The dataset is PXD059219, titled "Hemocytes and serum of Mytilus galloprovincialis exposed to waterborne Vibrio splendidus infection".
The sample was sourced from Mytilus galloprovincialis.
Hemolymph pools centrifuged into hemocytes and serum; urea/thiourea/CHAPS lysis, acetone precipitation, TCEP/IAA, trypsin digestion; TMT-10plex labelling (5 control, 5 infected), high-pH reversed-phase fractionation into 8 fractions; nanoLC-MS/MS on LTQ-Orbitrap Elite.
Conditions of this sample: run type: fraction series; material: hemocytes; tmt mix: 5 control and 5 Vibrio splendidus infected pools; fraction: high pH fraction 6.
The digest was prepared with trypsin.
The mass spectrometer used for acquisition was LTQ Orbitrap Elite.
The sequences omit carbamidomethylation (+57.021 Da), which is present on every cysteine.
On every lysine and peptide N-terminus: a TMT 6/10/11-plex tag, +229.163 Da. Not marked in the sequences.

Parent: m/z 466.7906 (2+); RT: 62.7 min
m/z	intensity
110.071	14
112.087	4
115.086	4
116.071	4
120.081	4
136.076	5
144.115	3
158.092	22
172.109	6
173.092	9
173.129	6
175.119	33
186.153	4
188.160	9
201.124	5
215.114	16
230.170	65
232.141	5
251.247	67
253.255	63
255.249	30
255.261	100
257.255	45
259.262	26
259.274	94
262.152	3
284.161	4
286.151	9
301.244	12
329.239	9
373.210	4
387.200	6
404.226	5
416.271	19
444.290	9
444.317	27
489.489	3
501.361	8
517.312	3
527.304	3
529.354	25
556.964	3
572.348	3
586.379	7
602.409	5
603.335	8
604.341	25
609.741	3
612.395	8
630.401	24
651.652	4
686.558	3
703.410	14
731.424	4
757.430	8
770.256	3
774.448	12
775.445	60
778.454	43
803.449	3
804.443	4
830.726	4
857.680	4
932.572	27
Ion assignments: 175.119 y1 +R | 232.141 y2 +G | 404.226 y4 +TA | 517.312 y5 +L | 604.341 y6 +S | 329.239 b1 +V | 416.271 b2 +S | 529.354 b3 +L | 630.401 b4 +T | 158.092 y1-NH3 | 215.114 y2-NH3 | 286.151 y3-NH3 | 387.200 y4-NH3 | 612.395 b4-H2O | 301.244 a1 | 501.361 a3 | 602.409 a4 | 932.572 parent | 373.210 int(SLTA) | 112.087 R-NH3 immonium | 230.170 whole tag
Candidates:
1. VSLTAGR (confidence 0.98)
Formula: C37[13C]4H74N11[15N]O12
Calculated mass: 931.5654 Da
Precursor mass error: +1.4 ppm
Matched intensity: 31%
From protein: Coatomer subunit delta (MGAL_10B042941, A0A8B6E248)
Position in protein: 302-308
Species: Mytilus galloprovincialis
Measured neutral mass: 931.567 Da
Residues the ladder does not order: none